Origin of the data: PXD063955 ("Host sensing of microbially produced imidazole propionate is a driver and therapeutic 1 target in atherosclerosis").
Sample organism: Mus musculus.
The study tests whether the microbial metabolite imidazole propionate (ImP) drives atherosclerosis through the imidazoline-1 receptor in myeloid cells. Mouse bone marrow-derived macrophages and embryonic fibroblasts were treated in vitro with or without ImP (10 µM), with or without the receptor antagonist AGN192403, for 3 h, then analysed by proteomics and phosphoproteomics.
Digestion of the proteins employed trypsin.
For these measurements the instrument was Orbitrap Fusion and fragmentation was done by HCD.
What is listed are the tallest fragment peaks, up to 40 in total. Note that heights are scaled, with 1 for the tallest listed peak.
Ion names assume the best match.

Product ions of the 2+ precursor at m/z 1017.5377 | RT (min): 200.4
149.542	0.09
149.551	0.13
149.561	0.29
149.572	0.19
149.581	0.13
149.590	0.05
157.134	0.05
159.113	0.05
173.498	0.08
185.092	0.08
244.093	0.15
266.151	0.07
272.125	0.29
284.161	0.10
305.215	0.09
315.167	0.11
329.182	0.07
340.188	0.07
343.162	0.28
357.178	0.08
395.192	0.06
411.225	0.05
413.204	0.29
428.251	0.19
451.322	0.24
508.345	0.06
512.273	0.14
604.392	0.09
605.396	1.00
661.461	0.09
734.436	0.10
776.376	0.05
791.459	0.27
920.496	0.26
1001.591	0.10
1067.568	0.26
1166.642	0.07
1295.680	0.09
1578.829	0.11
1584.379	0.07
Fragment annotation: 451.322 y1; 508.345 y2; 605.396 y3; 734.436 y4; 791.459 y5; 920.496 y6; 1067.568 y7; 1166.642 y8; 1295.680 y9; 1578.829 y12; 272.125 b3; 343.162 b4; 315.167 a4; 185.092 internal PS; 244.093 internal GDA; 266.151 internal PSV-H2O; 284.161 internal PSV; 357.178 internal GDAI; 413.204 internal PSVE; 512.273 internal PSVEV; 305.215 intact tag
Shortlist:
1. VGDAIPSVEVFEGEPGK(tmtpro) (99%)
Mods: a TMTpro tag on K17; Precursor mass error: -1.6 ppm; Backbone bonds with an ion: 12 of 16; Protein: Peroxiredoxin-5, mitochondrial (Prdx5, P99029); Position in protein: 54-70; Taxon: Mus musculus; Precursor neutral mass: 2033.061 Da; Stretches of unproven order: V1-D3, P6-V8